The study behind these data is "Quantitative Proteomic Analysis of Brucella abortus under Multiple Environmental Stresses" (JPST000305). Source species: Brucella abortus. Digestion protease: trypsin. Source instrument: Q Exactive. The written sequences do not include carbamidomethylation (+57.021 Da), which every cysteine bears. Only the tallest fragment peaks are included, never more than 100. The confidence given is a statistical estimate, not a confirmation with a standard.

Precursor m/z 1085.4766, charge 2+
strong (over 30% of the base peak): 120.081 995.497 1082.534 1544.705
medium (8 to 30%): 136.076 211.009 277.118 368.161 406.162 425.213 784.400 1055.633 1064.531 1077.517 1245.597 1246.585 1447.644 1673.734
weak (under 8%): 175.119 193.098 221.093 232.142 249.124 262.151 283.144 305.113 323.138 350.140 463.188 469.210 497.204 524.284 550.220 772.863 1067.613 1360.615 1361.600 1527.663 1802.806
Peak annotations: imm. F 120.081, imm. Y 136.076, y1 175.119, a2 193.098, b2 221.093, internal FE-CO 249.124, y2 262.151, internal FE 277.118, b3 368.161, internal FEE 406.162, y3 425.213, a4 469.210, b4 497.204, y4 524.284, y13²⁺ 772.863, y6 784.400, y8 995.497, y9-H2O 1064.531, y9 1082.534, y10 1245.597, y11 1360.615, y12 1447.644, y13-NH3 1527.663, y13 1544.705, y14 1673.734, y15 1802.806
Matches:
- GYFEEPSDYSPNPYVYSR	99%
Mods: none; Chemical formula: C100H132N22O33; Explained intensity: 83%; Cleavages seen: 14 of 17; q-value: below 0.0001; From protein: Palmitoyl-protein thioesterase ABHD10, mitochondrial (BruAb1_2091, Q57AE6); Location: 160-177; Organism: Brucella abortus